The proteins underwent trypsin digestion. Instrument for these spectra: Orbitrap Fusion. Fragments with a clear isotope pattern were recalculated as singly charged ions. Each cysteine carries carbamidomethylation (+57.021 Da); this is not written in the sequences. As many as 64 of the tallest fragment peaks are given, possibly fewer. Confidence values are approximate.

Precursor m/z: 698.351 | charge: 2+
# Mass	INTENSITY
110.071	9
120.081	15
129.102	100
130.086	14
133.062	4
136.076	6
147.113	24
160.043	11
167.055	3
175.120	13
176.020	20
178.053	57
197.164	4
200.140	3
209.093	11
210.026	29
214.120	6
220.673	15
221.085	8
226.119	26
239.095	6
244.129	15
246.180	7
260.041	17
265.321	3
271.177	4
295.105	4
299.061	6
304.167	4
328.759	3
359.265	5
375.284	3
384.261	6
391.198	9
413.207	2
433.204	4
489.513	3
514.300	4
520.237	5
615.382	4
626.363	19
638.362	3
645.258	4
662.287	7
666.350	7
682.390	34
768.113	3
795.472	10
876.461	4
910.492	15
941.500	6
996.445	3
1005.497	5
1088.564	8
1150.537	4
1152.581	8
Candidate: DKFENM(+15.99)GAQLVK
Reliability: firm
Modified residues: oxidation on M6
Elemental formula: C60H98N16O20S
Calculated mass: 1394.6864 Da
Share of listed intensity explained: 40%
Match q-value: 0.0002
Order not fixed by the main ion series: D1-K2, N5-M6, G7-Q9
Assignments:
120.081: Imm-F
129.102: y1-H2O
130.086: y1-NH3
147.113: y1
226.119: b2-H2O
244.129: b2
246.180: y2
359.265: y3
391.198: b3
520.237: b4
615.382: y6
666.350: prec-CH4SO 2+
876.461: y8
941.500: y9-CH4SO
1005.497: y9
1152.581: y10